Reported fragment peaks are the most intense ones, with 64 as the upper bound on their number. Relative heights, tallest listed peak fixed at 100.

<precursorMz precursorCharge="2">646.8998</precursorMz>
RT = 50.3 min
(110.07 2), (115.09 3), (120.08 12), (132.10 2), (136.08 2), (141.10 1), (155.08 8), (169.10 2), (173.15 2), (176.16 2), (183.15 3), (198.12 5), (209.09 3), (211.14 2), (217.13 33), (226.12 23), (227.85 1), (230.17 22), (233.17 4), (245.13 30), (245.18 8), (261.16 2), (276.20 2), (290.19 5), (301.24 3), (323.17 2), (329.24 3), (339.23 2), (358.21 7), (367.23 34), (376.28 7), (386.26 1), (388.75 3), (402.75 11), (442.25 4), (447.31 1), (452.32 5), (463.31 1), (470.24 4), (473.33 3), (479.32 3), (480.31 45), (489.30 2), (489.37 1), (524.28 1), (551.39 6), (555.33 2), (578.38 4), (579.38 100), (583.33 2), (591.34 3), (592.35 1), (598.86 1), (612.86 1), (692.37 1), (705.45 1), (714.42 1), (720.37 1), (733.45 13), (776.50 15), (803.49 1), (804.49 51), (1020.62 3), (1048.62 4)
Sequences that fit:
* [+229.1629]-HLVPGAPFLL: 99%
Modifications: a TMT 6/10/11-plex tag on the N-terminus | Monoisotopic mass: 1291.7855 Da | Error: -0.4 ppm | Explained intensity: 85% | Bond coverage: 7 of 9 | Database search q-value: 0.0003 | Observed mass: 1291.785 Da | Termini: one end was not made by the enzyme
Fragment ions:
579.38,b3
804.49,b6
480.31,b2
367.23,b1
217.13,internal PF-CO
245.13,internal PF
226.12,internal PGA
230.17,intact tag
776.50,a6
733.45,b5
120.08,imm F
402.75,b6++
155.08,internal PG
245.18,y2
358.21,internal PFL
551.39,a3
452.32,a2
233.17,internal FL-CO
470.24,internal PGAPF
1048.62,b8
1020.62,a8
323.17,internal PGAP
261.16,internal FL
339.23,a1
110.07,imm H
489.30,y4
169.10,internal AP
583.33,internal PGAPFL
132.10,y1
714.42,y7
141.10,internal AP-CO

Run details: The sample under study is from Homo sapiens. The sample: material: vitreous humor. Digestion: trypsin. Instrument used: Orbitrap Exploris 480. Fragmentation used: HCD.